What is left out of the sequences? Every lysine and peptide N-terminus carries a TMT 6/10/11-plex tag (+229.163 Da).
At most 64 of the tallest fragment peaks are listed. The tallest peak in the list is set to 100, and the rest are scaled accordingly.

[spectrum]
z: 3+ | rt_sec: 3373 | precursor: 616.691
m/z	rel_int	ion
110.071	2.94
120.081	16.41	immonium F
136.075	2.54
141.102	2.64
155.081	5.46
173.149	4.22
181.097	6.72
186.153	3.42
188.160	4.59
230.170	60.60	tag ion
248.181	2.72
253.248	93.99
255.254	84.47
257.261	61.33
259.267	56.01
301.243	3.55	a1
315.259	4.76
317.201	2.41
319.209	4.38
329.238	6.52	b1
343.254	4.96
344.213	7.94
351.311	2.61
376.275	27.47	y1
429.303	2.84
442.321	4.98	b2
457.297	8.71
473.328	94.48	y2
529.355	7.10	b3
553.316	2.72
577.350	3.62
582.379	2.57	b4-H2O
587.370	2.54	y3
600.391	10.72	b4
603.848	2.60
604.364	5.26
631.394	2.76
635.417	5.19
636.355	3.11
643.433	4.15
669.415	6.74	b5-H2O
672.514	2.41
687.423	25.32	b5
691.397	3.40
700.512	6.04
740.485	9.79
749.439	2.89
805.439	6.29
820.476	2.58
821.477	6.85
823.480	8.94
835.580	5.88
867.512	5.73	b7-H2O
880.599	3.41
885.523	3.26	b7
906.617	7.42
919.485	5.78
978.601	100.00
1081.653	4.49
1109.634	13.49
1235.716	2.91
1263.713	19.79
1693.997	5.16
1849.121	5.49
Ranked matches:
  VLSASPTAFSANPK - secure
Chemical formula: C78[13C]8H140N18[15N]2O24 | Share of listed intensity explained: 31% | Source protein: Dolichyl-diphosphooligosaccharide--protein glycosyltransferase 48 kDa subunit (KIW84_074332, A0A9D4VS27) | Residues the ladder does not order: P6-T7, A8-A11
Probably mixed in: LKYDMPGIPK [z=3] - y4 643.433, b2 700.512, y5 740.485, b4 978.601, b5 1109.634, b7 1263.713

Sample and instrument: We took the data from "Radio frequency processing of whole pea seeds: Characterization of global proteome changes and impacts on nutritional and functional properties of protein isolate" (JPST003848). The analysed material came from Lathyrus oleraceus subsp. oleraceus. Sample details: material: seed protein isolate. Protease used: trypsin. The measurements were made on Q Exactive.